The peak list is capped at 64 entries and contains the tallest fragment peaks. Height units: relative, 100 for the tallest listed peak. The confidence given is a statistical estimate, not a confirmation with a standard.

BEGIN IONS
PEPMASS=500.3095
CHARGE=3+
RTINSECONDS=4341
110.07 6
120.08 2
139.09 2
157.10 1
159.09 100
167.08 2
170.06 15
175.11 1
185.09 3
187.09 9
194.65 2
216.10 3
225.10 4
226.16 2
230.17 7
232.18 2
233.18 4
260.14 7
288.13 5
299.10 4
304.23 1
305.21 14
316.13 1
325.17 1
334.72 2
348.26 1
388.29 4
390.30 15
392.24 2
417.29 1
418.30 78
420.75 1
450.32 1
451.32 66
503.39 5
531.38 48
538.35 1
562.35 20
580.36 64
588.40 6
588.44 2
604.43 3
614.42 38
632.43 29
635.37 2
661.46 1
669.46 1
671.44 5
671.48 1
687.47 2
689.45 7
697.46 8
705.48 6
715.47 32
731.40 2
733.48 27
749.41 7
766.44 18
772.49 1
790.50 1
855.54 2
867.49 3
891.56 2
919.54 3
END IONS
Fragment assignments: 159.09 (imm(W)), 226.16 (y1++), 260.14 (internal-TW-CO), 288.13 (internal-TW), 305.21 (tag ion), 316.13 (internal-WE), 390.30 (a1+), 418.30 (b1+), 451.32 (y1+), 503.39 (a2+), 531.38 (b2+), 562.35 (y2-H2O+), 580.36 (y2+), 604.43 (a3+), 614.42 (b3-H2O+), 632.43 (b3+), 705.48 (a4+), 715.47 (b4-H2O+), 733.48 (b4+), 749.41 (y3-NH3+), 766.44 (y3+), 867.49 (y4+)
Interpretation: (tmtpro)-LITTWEK(tmtpro)
Confidence: confident
Modified residues: a TMTpro tag on the N-terminus and a TMTpro tag on K7 | Formula: C58[13C]14H117N11[15N]4O18 | Calculated monoisotopic mass: 1497.9052 Da | Precursor mass error: +1.0 ppm | Matched intensity: 82% | Bonds covered: 6 of 6 | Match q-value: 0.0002 | Protein match: Transmembrane protein 19 (Tmem19, Q6P726) | Location: 218-224 | Organism: Rattus norvegicus

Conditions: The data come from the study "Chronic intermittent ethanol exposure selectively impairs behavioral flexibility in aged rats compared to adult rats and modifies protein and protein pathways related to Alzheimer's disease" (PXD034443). The biological material was derived from Rattus norvegicus. Conditions of this sample: material: hippocampus; time: aged (70 weeks old at start); tmt mix: ethanol gavage and water gavage rats; fraction: 16. Enzyme used for proteolysis: trypsin. The mass spectrometer used for acquisition was Q Exactive HF.